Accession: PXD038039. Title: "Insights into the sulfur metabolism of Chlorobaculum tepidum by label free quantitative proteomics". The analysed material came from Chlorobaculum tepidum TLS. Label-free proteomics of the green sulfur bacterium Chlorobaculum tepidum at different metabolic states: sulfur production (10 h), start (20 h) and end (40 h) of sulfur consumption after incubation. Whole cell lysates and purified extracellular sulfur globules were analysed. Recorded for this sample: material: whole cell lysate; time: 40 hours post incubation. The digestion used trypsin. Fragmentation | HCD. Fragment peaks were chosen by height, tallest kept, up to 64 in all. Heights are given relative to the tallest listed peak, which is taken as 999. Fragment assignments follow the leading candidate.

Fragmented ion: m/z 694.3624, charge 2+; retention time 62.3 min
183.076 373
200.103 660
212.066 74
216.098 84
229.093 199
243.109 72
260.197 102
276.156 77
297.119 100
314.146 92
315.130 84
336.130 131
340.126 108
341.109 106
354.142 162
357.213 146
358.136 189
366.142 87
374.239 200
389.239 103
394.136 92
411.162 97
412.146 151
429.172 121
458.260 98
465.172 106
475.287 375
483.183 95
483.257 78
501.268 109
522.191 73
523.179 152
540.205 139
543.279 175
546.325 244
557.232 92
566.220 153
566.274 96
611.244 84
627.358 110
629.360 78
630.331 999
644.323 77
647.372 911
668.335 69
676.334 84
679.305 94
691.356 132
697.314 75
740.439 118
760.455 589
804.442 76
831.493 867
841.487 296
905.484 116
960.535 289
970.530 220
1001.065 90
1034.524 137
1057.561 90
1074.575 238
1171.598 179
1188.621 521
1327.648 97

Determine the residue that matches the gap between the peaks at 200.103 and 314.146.
Measured gap 114.043 versus residue mass 114.043: a match to asparagine (N).

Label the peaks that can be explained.
260.197 y2 +LK; 374.239 y3 +N; 475.287 y4 +T; 546.325 y5 +A; 647.372 y6 +T; 760.455 y7 +I; 831.493 y8 +A; 960.535 y9 +E; 1074.575 y10 +N; 1188.621 y11 +N; 200.103 b2 +AQ; 314.146 b3 +N; 557.232 b5 +NE; 357.213 y3-17; 458.260 y4-17; 629.360 y6-18; 1057.561 y10-17; 1171.598 y11-17; 183.076 b2-17; 297.119 b3-17; 411.162 b4-17; 540.205 b5-17; 611.244 b6-17; 216.098 int TN; 229.093 int NN; 243.109 int QN; 315.130 int NEA; 340.126 int NNE-18; 358.136 int NNE; 429.172 int NNEA

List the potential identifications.
AQNNEAITATNLK
Confidence in the match: 99%